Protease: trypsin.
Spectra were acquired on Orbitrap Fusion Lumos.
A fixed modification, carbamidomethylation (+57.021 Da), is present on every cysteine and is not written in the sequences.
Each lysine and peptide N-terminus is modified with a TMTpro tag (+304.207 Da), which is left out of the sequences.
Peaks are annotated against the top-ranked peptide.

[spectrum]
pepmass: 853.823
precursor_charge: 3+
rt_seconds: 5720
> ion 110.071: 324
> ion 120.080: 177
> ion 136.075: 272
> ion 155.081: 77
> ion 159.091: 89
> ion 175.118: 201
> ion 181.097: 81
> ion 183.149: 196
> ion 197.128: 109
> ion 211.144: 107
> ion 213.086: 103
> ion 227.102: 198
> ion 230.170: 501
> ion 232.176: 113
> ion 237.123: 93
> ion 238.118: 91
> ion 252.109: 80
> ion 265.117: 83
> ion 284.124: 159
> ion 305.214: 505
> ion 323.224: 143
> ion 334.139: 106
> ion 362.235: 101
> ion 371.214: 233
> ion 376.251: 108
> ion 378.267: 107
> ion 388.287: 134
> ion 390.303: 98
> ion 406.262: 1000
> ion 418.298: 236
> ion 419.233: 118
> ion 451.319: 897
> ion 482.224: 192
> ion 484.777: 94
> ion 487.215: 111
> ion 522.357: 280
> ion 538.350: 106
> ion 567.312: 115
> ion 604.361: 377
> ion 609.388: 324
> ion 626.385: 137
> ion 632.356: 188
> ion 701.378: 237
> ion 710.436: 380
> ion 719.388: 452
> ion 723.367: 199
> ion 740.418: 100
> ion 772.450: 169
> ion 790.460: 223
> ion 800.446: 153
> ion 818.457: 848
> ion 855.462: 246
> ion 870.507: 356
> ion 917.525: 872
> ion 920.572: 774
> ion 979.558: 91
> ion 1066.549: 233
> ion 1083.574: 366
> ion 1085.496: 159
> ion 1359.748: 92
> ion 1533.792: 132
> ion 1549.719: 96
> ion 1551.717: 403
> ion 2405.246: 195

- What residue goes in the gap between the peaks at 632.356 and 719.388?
  Gap: 87.032 | Match: serine (S) | Residue mass: 87.032

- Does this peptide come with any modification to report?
  No modifications to list.

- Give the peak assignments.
  int. GP = 155.081, int. PL-CO = 183.149, int. VP = 197.128, int. PL = 211.144, int. PE = 227.102, int. GPE = 284.124, tag ion = 305.214, a1 = 378.267, b1 = 406.262, y1 = 451.319, int. PTGPE = 482.224, y2 = 522.357, a3 = 604.361, y3 = 609.388, b3 = 632.356, b4-H2O = 701.378, y4 = 710.436, b4 = 719.388, a5 = 790.460, b5-H2O = 800.446, b5 = 818.457, b6 = 917.525, y6 = 920.572

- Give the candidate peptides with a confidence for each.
  1) TPESVVPTGPELQPLTSAK (confidence 99%)

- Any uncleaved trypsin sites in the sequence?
  No site was missed.

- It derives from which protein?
  Mediator of DNA damage checkpoint protein 1 (Mdc1, Q5PSV9), residues 1212 to 1230.

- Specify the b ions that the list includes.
  b1, b3, b4, b5 and b6.

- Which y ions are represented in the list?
  y1, y2, y3, y4 and y6.